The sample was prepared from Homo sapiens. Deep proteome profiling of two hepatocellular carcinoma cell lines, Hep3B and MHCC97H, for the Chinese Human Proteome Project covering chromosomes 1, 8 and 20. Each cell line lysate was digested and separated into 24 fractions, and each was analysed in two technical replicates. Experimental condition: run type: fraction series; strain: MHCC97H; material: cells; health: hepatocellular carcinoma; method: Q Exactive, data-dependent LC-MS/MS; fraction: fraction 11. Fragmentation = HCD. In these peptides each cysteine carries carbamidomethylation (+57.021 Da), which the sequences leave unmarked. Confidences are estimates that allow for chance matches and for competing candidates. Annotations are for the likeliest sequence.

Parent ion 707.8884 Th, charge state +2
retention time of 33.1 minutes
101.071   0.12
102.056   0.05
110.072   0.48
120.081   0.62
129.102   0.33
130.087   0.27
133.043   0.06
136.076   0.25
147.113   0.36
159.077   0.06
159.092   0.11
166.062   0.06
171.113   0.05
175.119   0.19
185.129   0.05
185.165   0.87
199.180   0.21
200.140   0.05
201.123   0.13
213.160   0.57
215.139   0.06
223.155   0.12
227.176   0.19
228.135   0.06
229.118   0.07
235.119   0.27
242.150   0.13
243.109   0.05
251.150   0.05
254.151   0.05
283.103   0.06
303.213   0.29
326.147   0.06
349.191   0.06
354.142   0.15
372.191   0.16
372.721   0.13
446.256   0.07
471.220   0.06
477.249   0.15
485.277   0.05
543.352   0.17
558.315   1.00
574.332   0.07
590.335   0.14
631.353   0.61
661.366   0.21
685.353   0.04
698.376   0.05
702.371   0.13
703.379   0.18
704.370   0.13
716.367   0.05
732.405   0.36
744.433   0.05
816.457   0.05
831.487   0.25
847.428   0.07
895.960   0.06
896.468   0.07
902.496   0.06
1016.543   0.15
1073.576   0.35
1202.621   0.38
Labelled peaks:
- y1 +K, 147.113
- y3 +AM, 349.191
- y4 +Q, 477.249
- y5 +L, 590.335
- y6 +A, 661.366
- y7 +A, 732.405
- y8 +V, 831.487
- y11 +GGA, 1016.543
- y12 +G, 1073.576
- y13 +E, 1202.621
- b2 +IV, 213.160
- y1-H2O, 129.102
- y1-NH3, 130.087
- a2, 185.165
- int GAV, 228.135
- int AVA, 242.150
- int GGGA, 243.109
- immonium Q, 101.071
- immonium E, 102.056
Ranked matches:
- IVEGGGAVAALQAMK (0.99)
PTMs: none; Theoretical neutral mass: 1413.7650 Da; Precursor error: -1.9 ppm; Explained intensity: 41%; Cleavages seen: 10 of 14; Source protein: Armadillo repeat-containing protein 6 (ARMC6, Q6NXE6); Measured neutral mass: 1413.762 Da; Stretches of unproven order: I1-V2, G5-A7, A13-M14